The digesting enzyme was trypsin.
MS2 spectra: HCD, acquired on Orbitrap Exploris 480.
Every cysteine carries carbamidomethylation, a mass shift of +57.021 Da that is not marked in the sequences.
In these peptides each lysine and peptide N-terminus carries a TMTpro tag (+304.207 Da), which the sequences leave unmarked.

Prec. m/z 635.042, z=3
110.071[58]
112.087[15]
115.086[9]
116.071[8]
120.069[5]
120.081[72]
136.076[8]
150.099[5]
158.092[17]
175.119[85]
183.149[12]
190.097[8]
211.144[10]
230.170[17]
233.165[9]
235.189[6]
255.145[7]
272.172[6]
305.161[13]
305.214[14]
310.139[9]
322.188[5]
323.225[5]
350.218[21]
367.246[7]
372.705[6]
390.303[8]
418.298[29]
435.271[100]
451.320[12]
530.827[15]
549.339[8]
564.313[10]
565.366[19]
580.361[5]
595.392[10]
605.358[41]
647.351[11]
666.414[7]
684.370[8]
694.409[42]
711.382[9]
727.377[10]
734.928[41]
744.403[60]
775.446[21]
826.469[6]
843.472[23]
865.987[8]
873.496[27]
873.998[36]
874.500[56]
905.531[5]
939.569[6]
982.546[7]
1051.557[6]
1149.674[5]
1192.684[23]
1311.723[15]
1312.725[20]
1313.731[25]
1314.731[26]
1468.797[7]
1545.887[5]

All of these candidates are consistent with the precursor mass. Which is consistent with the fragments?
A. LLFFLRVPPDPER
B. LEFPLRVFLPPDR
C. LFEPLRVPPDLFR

Selected: C, LFEPLRVPPDLFR. A count of matched b and y ions gives 2 for A, 9 for B and 14 for C.

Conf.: very high, 99%
Peak identities: 175.119 y1, 322.188 y2, 435.271 y3, 647.351 y5, 744.403 y6, 372.705 y6^2, 843.472 y7, 605.358 y10^2, 418.298 b1, 565.366 b2, 694.409 b3, 530.827 b6^2, 580.361 b7^2, 734.928 b10^2, 158.092 y1-17, 305.161 y2-17, 727.377 y6-17, 982.546 y8-17, 1192.684 y10-17, 1468.797 y12-17, 390.303 a1, 666.414 a3, 183.149 internal PL-28, 211.144 internal PL, 310.139 internal PPD, 367.246 internal PLR, 112.087 immonium R-17, 120.081 immonium F, 305.214 tag ion